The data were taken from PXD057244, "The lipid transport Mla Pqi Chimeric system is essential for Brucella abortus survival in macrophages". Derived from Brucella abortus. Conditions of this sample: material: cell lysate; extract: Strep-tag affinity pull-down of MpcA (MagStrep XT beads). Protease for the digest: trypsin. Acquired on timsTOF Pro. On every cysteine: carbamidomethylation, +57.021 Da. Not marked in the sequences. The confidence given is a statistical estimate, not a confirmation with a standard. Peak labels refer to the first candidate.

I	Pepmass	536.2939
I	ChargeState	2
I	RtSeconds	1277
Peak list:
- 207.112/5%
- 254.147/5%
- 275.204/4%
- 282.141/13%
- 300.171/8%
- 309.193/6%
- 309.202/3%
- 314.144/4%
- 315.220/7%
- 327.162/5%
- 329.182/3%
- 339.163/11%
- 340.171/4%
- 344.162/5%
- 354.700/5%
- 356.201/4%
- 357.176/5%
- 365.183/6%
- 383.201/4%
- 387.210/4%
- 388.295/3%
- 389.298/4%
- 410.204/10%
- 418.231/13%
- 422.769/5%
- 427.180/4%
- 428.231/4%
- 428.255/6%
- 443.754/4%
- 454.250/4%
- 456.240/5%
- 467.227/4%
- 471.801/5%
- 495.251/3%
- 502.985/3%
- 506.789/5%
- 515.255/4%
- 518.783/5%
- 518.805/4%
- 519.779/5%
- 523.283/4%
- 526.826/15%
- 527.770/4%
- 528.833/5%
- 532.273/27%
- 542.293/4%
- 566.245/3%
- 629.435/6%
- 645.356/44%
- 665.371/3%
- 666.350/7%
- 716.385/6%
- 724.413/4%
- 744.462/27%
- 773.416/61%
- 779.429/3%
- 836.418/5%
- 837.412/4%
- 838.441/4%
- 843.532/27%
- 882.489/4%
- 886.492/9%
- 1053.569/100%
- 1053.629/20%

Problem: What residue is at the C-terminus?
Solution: That is lysine (K).

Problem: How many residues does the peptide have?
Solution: Peptide length = 11 residues.

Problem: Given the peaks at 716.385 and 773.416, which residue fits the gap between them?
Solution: The residue mass of glycine (G) is 57.021, which matches the gap of 57.031.

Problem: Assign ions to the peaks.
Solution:
m/z 282.141: b3-NH3
m/z 329.182: y3-H2O
m/z 339.163: b4-NH3
m/z 387.210: y8++
m/z 410.204: b5-NH3
m/z 418.231: y4
m/z 443.754: y9++
m/z 515.255: y5-NH3
m/z 523.283: b6-NH3
m/z 532.273: y5
m/z 645.356: y6
m/z 716.385: y7
m/z 773.416: y8
m/z 836.418: b9-H2O
m/z 837.412: b9-NH3
m/z 886.492: y9

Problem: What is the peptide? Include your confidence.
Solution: QGLGALNAEAK (99%)

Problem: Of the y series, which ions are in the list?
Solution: y4, y5, y6, y7, y8 and y9.

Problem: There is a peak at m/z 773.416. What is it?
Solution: Ion: y8. m/z: 773.416. Corresponds to the last 8 residues (GALNAEAK), charge 1+.

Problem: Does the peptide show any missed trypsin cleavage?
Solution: No missed cleavages.